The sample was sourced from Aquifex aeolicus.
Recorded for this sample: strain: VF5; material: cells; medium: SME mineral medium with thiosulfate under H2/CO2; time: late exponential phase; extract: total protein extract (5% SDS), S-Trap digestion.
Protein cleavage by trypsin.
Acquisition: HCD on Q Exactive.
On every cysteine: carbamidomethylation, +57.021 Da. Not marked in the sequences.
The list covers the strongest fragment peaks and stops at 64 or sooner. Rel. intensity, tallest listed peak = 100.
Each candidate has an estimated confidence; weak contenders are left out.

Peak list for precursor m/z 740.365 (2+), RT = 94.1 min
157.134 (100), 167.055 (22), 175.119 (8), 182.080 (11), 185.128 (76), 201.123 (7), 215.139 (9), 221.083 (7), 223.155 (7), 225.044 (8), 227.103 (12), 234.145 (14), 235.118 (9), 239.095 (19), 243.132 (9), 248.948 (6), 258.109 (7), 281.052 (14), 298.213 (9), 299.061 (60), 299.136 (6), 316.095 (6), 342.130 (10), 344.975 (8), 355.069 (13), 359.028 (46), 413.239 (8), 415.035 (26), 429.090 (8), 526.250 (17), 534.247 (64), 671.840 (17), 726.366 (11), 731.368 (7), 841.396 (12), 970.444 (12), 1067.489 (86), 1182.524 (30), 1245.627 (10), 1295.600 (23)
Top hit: AILDPEN(deam)TVYESK
Match probability: 99%
Modified residues: deamidation on N7
Order not shown by the fragments: A1-I2, T8-V9, Y10-E11, S12-K13
Annotated peaks: [(157.134, "a2"), (1067.489, "y9"), (185.128, "b2"), (534.247, "y9²⁺"), (1182.524, "y10"), (1295.600, "y11"), (526.250, "y4"), (234.145, "y2"), (841.396, "y7"), (970.444, "y8"), (227.103, "internal PE"), (726.366, "y6"), (342.130, "internal DPE"), (298.213, "b3"), (413.239, "b4"), (201.123, "internal TV")]